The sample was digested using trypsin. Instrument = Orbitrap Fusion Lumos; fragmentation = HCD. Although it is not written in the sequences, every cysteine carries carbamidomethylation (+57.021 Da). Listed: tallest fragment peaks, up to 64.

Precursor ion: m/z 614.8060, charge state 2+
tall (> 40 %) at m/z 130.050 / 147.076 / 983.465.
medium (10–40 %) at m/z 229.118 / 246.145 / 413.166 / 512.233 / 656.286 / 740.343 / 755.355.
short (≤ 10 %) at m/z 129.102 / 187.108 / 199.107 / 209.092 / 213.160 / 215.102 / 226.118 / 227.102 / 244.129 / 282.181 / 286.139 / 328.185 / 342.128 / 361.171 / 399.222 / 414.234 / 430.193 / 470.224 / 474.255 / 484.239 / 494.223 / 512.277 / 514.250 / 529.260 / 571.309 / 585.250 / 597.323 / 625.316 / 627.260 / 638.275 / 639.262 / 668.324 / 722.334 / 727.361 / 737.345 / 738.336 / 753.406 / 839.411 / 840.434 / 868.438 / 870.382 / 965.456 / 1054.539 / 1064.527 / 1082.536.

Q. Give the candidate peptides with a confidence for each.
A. DKPEDAVLDVQ
Match confidence: 98%

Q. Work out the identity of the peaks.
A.
147.076 → y1
246.145 → y2
361.171 → y3
474.255 → y4
244.129 → b2
470.224 → b4
585.250 → b5
656.286 → b6
755.355 → b7
868.438 → b8
983.465 → b9
1082.536 → b10
130.050 → y1-NH3
229.118 → y2-NH3
226.118 → b2-H2O
227.102 → b2-NH3
638.275 → b6-H2O
639.262 → b6-NH3
737.345 → b7-H2O
738.336 → b7-NH3
965.456 → b9-H2O
1064.527 → b10-H2O
727.361 → a7
1054.539 → a10
187.108 → DV-CO internal
213.160 → VL internal
215.102 → DV internal
286.139 → DAV internal
328.185 → VLD internal
342.128 → PED internal
399.222 → DAVL internal
413.166 → PEDA internal
512.233 → PEDAV internal
625.316 → PEDAVL internal

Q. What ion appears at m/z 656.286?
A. The peak at m/z 656.286 belongs to b6, i.e. the first 6 residues (DKPEDA), charge 1+.

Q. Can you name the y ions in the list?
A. y1, y2, y3 and y4.

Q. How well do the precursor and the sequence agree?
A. Computed m/z 614.8064, giving -0.7 ppm error.

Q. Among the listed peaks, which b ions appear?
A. b2, b4, b5, b6, b7, b8, b9 and b10.